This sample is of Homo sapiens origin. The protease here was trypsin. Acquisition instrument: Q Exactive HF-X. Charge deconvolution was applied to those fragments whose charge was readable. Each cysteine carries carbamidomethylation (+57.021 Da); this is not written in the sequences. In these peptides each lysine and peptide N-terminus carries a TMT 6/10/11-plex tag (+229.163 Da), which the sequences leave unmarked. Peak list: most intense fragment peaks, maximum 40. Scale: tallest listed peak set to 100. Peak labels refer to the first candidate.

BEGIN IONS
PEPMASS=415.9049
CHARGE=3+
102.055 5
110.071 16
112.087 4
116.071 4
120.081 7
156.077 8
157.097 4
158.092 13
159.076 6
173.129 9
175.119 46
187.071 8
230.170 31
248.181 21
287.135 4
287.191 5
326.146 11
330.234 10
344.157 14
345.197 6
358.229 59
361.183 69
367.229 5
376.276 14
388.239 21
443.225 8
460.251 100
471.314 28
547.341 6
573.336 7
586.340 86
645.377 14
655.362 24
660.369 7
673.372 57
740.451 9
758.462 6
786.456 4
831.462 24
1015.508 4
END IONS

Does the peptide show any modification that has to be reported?
The answer is no.

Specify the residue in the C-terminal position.
Arginine, written R.

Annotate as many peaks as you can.
y1 = 175.12, y3 = 361.18, y4 = 460.25, y5 = 573.34, y6 = 660.37, b1 = 358.23, b2 = 471.31, b3 = 586.34, b4 = 673.37, b5 = 786.46, y1-NH3 = 158.09, y2-NH3 = 287.14, y3-NH3 = 344.16, y4-NH3 = 443.23, b4-H2O = 655.36, a1 = 330.23, a4 = 645.38, a5 = 758.46, int(VG) = 157.10, int(GE-CO) = 159.08, int(GE) = 187.07, immonium E = 102.06, immonium R-NH3 = 112.09, intact tag = 230.17

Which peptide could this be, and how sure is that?
QLDSIVGER (confidence 99%)

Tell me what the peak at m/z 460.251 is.
The ion y4 accounts for m/z 460.251: the last 4 residues (VGER), charge 1+.

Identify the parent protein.
Keratin, type II cytoskeletal 5 (KRT5, P13647), residues 229 to 237 (shared; other genes: 2).

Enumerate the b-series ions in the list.
b1, b2, b3, b4 and b5.

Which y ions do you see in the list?
y1, y3, y4, y5 and y6.